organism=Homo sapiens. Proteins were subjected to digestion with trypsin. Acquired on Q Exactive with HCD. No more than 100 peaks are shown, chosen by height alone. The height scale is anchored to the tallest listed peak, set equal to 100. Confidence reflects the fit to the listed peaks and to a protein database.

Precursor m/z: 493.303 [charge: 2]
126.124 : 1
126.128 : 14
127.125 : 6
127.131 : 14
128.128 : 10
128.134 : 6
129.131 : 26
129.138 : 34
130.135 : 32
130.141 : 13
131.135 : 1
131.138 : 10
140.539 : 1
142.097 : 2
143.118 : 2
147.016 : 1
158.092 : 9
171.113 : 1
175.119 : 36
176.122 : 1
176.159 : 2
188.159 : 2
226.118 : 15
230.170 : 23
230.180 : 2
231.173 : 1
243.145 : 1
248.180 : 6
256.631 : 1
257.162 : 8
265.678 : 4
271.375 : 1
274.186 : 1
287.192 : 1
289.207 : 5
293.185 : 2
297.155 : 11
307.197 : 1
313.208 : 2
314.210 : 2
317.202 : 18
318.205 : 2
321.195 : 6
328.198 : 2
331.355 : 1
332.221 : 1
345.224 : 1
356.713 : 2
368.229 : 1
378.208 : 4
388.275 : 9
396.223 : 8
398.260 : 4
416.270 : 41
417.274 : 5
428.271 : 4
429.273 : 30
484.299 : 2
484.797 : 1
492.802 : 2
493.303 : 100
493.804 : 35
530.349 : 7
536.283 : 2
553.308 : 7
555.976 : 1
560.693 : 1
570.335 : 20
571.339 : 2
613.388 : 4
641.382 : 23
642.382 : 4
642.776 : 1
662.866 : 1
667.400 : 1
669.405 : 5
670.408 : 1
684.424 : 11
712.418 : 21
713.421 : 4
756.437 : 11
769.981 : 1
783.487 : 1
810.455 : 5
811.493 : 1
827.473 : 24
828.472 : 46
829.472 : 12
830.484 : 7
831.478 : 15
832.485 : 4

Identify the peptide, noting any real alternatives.
(+229.16)-SVPQAVR
Estimated confidence: very likely, 95%
Lower-ranked matches: none in contention

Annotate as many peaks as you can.
mz,ion
175.119,y1
274.186,y2
345.224,y3
570.335,y5
669.405,y6
317.202,b1
416.270,b2
641.382,b4
712.418,b5
811.493,b6
158.092,y1-17
257.162,y2-17
328.198,y3-17
553.308,y5-17
398.260,b2-18
289.207,a1
388.275,a2
613.388,a4
684.424,a5
783.487,a6
484.299,p-18^2+
493.303,p^2+
143.118,internal AV-28
171.113,internal AV
226.118,internal PQ
297.155,internal PQA
396.223,internal VPQA
230.170,tag ion
126.124,reporter
126.128,reporter
127.125,reporter
127.131,reporter
128.128,reporter
128.134,reporter
129.131,reporter
129.138,reporter
130.135,reporter
130.141,reporter
131.135,reporter
131.138,reporter
176.122,y1 iso1
231.173,tag ion iso1
318.205,b1 iso1
417.274,b2 iso1
484.797,p-18^2+ iso1
493.804,p^2+ iso1
571.339,y5 iso1
642.382,b4 iso1
670.408,y6 iso1
713.421,b5 iso1

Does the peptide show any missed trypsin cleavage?
It has none.

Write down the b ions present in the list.
b1, b2, b4, b5 and b6.